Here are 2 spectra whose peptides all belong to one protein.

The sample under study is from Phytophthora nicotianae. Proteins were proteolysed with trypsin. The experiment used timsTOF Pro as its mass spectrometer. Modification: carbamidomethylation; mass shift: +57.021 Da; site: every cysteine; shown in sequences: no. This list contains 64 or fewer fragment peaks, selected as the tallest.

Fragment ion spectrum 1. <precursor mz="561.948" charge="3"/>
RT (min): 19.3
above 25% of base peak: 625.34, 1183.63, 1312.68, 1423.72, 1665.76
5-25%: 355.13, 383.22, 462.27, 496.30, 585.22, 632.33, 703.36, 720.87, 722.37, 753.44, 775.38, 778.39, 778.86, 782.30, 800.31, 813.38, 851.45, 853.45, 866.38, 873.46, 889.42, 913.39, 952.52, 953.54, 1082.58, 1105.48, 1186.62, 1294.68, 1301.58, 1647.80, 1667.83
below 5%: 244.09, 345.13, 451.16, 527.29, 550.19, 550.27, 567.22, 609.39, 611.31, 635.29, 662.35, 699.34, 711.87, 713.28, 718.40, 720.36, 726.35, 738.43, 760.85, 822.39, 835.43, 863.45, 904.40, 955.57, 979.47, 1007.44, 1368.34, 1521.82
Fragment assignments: y10 = 1183.63, y12-NH3 = 1423.72, y11 = 1312.68, y5 = 625.34, y6 = 753.44, y8 = 953.54, y13++ = 778.39, y12++ = 720.87, y11-H2O = 1294.68, y9 = 1082.58, y4 = 462.27, b3-NH3 = 355.13, b7-H2O = 800.31, b8-H2O = 913.39, b11-H2O = 1301.58, b5-NH3 = 585.22, b13-NH3++ = 760.85, y12-H2O++ = 711.87, b6-H2O = 713.28, b2 = 244.09
Proposed peptide: QDQETESIKYPAFK (confidence 99%)

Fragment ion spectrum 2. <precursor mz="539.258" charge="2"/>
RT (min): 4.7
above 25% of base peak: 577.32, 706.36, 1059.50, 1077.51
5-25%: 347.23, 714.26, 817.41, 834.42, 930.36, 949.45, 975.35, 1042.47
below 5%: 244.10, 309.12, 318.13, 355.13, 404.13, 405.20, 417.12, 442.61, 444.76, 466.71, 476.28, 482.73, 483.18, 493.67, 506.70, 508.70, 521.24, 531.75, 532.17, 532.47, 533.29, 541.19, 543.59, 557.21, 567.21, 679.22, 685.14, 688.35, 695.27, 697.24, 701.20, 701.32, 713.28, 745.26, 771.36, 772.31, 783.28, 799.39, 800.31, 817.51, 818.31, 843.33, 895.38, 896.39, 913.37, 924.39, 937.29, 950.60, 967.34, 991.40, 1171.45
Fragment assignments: p = 1077.51, y6 = 706.36, y5 = 577.32, y7 = 834.42, y8 = 949.45, y7-NH3 = 817.41, y3 = 347.23, b6-NH3 = 714.26, b7-H2O = 800.31, y4 = 476.28, b3-NH3 = 355.13, y6-H2O = 688.35, b7 = 818.31, y8-NH3++ = 466.71, b2 = 244.10, internal TES = 318.13, b6-H2O = 713.28, b4-H2O = 483.18
Proposed peptide: QDQETESIK (confidence 99%)

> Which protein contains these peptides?
Mitochondrial Carrier (MC) Family (AM587_10004664, W2LUN1).

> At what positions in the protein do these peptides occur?
QDQETESIK (50-58), QDQETESIKYPAFK (50-63).

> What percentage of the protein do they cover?
Coverage = 14/226 residues = 6%.